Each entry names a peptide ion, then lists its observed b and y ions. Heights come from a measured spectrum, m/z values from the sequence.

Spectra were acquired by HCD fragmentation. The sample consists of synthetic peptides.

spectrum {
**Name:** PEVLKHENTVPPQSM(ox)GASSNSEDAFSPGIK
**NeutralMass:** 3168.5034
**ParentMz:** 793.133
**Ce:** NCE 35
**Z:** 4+
147.113 ... 197 y1; 227.103 ... 386 b2; 260.197 ... 74 y2; 317.218 ... 88 y3; 326.171 ... 221 b3;
414.271 ... 1000 y4; 439.255 ... 91 b4; 474.251 ... 60 b8^2+; 501.303 ... 456 y5; 524.775 ... 168 b9^2+;
574.309 ... 507 b10^2+; 622.835 ... 129 b11^2+; 648.372 ... 300 y6; 719.409 ... 311 y7; 834.436 ... 413 y8;
963.478 ... 184 y9; 1050.510 ... 232 y10; 1147.611 ... 296 b10; 1164.553 ... 88 y11; 1251.585 ... 70 y12;
1338.617 ... 94 y13
}

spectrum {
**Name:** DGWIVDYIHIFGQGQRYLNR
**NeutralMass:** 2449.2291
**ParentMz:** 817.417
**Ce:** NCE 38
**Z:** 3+
173.056 ... 58 b2; 175.119 ... 243 y1; 289.162 ... 50 y2; 359.135 ... 1000 b3; 402.246 ... 38 y3;
472.219 ... 149 b4; 546.289 ... 78 y9^2+; 565.309 ... 120 y4; 619.823 ... 248 y10^2+; 676.365 ... 271 y11^2+;
744.895 ... 586 y12^2+; 801.437 ... 243 y13^2+; 882.968 ... 680 y14^2+; 940.482 ... 576 y15^2+; 990.016 ... 765 y16^2+;
1046.558 ... 316 y17^2+; 1238.639 ... 61 y10
}

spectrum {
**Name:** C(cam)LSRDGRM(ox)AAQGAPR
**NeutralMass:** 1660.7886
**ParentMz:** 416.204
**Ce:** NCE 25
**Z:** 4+
136.589 ... 89 y2^2+; 175.119 ... 161 y1; 272.172 ... 696 y2; 274.122 ... 24 b2; 331.485 ... 26 b8^3+;
343.209 ... 85 y3; 355.164 ... 236 b9^3+; 378.843 ... 190 b10^3+; 400.230 ... 1000 y4; 421.529 ... 105 b11^3+;
440.536 ... 51 b12^3+; 463.565 ... 660 y13^3+; 501.260 ... 274 y14^3+; 528.289 ... 292 y5; 532.242 ... 355 b9^2+;
567.761 ... 711 b10^2+; 631.790 ... 82 b11^2+; 632.282 ... 85 b5; 660.301 ... 462 b12^2+
}

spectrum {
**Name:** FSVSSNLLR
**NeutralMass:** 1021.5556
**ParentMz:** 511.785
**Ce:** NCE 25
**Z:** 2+
175.119 ... 43 y1; 235.108 ... 380 b2; 288.203 ... 39 y2; 301.685 ... 1 y5^2+; 334.176 ... 33 b3;
345.201 ... 7 y6^2+; 394.735 ... 123 y7^2+; 401.287 ... 23 y3; 421.208 ... 38 b4; 438.251 ... 16 y8^2+;
508.240 ... 2 b5; 515.330 ... 68 y4; 602.362 ... 263 y5; 622.283 ... 2 b6; 689.394 ... 1000 y6;
735.367 ... 8 b7; 788.462 ... 652 y7; 848.451 ... 1 b8; 875.495 ... 317 y8
}

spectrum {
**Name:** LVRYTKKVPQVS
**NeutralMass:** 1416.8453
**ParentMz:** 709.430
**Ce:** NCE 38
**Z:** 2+
106.050 ... 55 y1; 205.118 ... 17 y2; 213.160 ... 50 b2; 333.177 ... 84 y3; 369.261 ... 151 b3;
430.230 ... 481 y4; 445.285 ... 146 b7^2+; 494.819 ... 333 b8^2+; 532.324 ... 25 b4; 543.345 ... 59 b9^2+;
607.374 ... 212 b10^2+; 633.372 ... 61 b5; 656.909 ... 77 b11^2+; 657.393 ... 60 y6; 761.467 ... 264 b6;
889.562 ... 1000 b7; 988.630 ... 668 b8; 1213.742 ... 28 b10
}

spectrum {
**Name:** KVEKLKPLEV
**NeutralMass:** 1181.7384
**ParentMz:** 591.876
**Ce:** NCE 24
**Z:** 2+
118.086 ... 45 y1; 228.171 ... 98 b2; 247.129 ... 73 y2; 357.213 ... 156 b3; 457.266 ... 368 y4;
468.816 ... 156 b8^2+; 485.308 ... 112 b4; 527.829 ... 243 y9^2+; 533.337 ... 1000 b9^2+; 585.361 ... 120 y5;
598.392 ... 101 b5; 698.445 ... 141 y6; 726.487 ... 284 b6; 826.540 ... 124 y7; 936.624 ... 163 b8;
955.582 ... 433 y8; 1054.651 ... 285 y9
}

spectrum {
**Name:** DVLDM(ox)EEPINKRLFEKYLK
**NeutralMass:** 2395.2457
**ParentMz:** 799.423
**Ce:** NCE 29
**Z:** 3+
147.113 ... 661 y1; 215.103 ... 870 b2; 260.197 ... 249 y2; 328.187 ... 129 b3; 423.260 ... 139 y3;
774.967 ... 1000 y12^2+; 839.488 ... 376 y13^2+; 904.009 ... 471 y14^2+; 977.527 ... 646 y15^2+; 1035.040 ... 841 y16^2+;
1091.583 ... 486 y17^2+
}

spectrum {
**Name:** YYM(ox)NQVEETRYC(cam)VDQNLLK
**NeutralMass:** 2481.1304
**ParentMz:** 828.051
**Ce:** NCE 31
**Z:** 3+
147.113 ... 297 y1; 260.197 ... 300 y2; 327.134 ... 415 b2; 373.281 ... 49 y3; 474.169 ... 296 b3;
615.382 ... 277 y5; 705.364 ... 352 y11^2+; 730.409 ... 94 y6; 769.885 ... 284 y12^2+; 834.406 ... 859 y13^2+;
883.941 ... 883 y14^2+; 947.970 ... 365 y15^2+; 1004.991 ... 1000 y16^2+; 1078.509 ... 585 y17^2+
}

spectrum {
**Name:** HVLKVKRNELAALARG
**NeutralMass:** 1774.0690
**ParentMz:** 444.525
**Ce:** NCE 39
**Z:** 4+
208.634 ... 40 y4^2+; 232.140 ... 52 y2; 237.135 ... 705 b2; 289.195 ... 42 b5^2+; 303.178 ... 703 y3;
350.219 ... 88 b3; 368.893 ... 177 b9^3+; 406.587 ... 96 b10^3+; 416.262 ... 830 y4; 430.266 ... 65 b11^3+;
478.314 ... 37 b4; 487.299 ... 1000 y5; 535.807 ... 48 y10^2+; 552.835 ... 122 b9^2+; 558.336 ... 663 y6;
599.854 ... 147 y11^2+; 609.378 ... 57 b10^2+; 644.896 ... 42 b11^2+; 649.389 ... 132 y12^2+; 671.420 ... 61 y7;
680.415 ... 29 b12^2+; 713.436 ... 69 y13^2+; 914.505 ... 23 y9
}